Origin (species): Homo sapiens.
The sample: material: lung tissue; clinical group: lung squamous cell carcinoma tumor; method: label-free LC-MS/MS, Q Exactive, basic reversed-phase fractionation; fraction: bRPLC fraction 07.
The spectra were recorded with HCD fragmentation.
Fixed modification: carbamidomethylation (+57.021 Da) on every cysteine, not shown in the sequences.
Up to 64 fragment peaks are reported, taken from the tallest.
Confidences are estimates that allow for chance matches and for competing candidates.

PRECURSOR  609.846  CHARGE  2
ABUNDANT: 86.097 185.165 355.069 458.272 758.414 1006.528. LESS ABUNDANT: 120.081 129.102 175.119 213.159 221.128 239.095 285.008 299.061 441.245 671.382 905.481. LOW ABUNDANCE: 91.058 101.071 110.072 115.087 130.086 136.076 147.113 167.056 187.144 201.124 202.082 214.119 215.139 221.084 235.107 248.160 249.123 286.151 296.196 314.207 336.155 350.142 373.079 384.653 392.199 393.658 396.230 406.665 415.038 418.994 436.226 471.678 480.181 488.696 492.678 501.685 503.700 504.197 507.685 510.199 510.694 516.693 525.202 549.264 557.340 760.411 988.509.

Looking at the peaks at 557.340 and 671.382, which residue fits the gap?
Gap of 114.042 observed, consistent with residue mass 114.043 for asparagine (N).

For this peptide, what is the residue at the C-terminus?
Arginine, i.e. R.

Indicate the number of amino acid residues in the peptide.
11 residues.

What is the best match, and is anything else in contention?
* VITFSNVPSVR, probability 99%

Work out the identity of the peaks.
ion	m/z
immonium L/I	86.097
immonium F	120.081
y1	175.119
a2	185.165
int IT-CO	187.144
int SN	202.082
b2	213.159
int NV	214.119
int IT	215.139
int TF-CO	221.128
int FS	235.107
int TF	249.123
b3-H2O	296.196
b3	314.207
int TFS	336.155
y4-NH3	441.245
y4	458.272
y5	557.340
y6	671.382
y7	758.414
y8	905.481
y9	1006.528

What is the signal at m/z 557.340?
That's y5 at m/z 557.340, in other words the last 5 residues (VPSVR), charge 1+.

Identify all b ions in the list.
b2 and b3.

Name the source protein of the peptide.
Collagen alpha-6(VI) chain (COL6A6, A6NMZ7), residues 1897 to 1907.

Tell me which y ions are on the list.
y1, y4, y5, y6, y7, y8 and y9.